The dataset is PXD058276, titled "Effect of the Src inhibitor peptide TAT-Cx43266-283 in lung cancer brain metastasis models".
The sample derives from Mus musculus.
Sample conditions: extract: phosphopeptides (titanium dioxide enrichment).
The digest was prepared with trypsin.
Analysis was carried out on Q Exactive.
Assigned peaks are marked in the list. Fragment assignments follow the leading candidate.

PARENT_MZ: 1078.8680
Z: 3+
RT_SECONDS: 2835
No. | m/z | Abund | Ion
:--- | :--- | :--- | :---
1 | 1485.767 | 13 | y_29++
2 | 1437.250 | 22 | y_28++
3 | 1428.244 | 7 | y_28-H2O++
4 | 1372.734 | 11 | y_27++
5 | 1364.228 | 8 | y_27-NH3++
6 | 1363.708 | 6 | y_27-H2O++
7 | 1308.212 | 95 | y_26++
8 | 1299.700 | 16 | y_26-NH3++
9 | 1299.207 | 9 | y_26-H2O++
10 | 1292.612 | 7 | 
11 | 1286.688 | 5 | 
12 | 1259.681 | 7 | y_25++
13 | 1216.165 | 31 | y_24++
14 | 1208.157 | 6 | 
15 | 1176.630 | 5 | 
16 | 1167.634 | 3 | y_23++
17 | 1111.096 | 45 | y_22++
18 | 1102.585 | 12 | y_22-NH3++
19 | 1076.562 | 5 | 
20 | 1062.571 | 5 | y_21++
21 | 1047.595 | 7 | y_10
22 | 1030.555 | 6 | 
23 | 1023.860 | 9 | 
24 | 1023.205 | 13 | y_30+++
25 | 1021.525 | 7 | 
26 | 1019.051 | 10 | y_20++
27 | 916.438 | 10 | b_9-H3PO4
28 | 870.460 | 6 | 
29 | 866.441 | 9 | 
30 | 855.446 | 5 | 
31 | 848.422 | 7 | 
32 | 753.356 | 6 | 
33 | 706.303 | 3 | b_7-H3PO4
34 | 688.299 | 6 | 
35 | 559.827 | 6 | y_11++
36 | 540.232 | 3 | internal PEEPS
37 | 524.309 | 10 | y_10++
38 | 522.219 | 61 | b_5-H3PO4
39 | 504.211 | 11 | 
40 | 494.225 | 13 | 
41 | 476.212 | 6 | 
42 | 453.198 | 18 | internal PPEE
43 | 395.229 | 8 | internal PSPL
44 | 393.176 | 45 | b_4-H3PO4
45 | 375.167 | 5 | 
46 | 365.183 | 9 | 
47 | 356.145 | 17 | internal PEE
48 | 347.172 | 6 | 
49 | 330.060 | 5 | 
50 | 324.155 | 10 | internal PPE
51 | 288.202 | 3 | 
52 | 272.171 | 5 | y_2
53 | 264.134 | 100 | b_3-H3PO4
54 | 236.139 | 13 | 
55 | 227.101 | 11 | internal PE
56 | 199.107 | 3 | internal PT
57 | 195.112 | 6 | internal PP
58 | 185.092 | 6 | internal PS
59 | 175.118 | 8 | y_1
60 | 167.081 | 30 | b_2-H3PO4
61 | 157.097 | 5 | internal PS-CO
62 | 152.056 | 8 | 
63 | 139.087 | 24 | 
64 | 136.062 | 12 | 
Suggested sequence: S[Phospho]PPEEPSPLPSPTASPNHTLAPASPAPVRPR, highly likely
Modified residues: phosphorylation on S1 | Elemental formula: C139H221N40O47P | Monoisotopic mass: 3233.5870 Da | Mass error: -1.5 ppm | Matched intensity: 77% | Bonds covered: 15 of 30